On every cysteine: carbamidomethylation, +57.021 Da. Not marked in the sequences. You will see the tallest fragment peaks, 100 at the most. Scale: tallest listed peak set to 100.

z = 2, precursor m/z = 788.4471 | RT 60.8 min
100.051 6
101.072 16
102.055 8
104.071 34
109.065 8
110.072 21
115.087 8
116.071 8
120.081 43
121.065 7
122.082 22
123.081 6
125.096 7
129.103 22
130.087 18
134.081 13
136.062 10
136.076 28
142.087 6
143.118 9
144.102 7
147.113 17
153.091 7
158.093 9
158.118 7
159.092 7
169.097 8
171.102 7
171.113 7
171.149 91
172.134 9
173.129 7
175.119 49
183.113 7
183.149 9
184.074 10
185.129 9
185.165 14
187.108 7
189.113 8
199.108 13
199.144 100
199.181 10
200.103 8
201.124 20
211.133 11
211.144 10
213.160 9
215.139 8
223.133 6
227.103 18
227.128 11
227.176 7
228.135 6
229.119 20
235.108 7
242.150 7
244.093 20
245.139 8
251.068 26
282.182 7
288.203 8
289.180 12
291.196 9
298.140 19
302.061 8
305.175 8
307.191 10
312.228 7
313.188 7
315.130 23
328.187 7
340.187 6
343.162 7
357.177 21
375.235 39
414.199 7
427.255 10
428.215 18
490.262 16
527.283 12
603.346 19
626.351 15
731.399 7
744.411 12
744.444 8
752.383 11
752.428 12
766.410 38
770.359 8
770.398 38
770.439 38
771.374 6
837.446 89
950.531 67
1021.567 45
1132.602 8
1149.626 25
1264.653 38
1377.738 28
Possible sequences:
- VVIDQAIAYLDSLR (almost certain)
Mods: none | Error: +8.1 ppm | Bond coverage: 12 of 13 | Source protein: Acid phosphatase (LOC123168471, A0A3B6TJ74) | Protein positions: 110-123 | Protein's organism: Triticum aestivum | Order taken from the database: none
Peaks accounted for: 175.119 y1, 288.203 y2, 375.235 y3, 490.262 y4, 603.346 y5, 766.410 y6, 837.446 y7, 950.531 y8, 1021.567 y9, 1149.626 y10, 1264.653 y11, 1377.738 y12, 199.144 b2, 312.228 b3, 427.255 b4, 626.351 b6, 158.093 y1-NH3, 1132.602 y10-NH3, 171.149 a2, 173.129 internal SL-CO, 183.113 internal SL-H2O, 185.129 internal AI, 185.165 internal VI-CO, 200.103 internal QA, 201.124 internal SL, 213.160 internal VI, 229.119 internal ID, 235.108 internal AY, 244.093 internal DQ, 313.188 internal QAI, 315.130 internal DQA, 328.187 internal VID, 357.177 internal IDQ, 428.215 internal IDQA, 101.072 Q immonium, 136.076 Y immonium

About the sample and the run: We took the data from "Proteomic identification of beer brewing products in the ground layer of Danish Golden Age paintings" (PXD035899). Sample conditions: material: painting ground layer (canvas). The digest was prepared with trypsin. MS/MS on Q Exactive HF, fragmentation by HCD.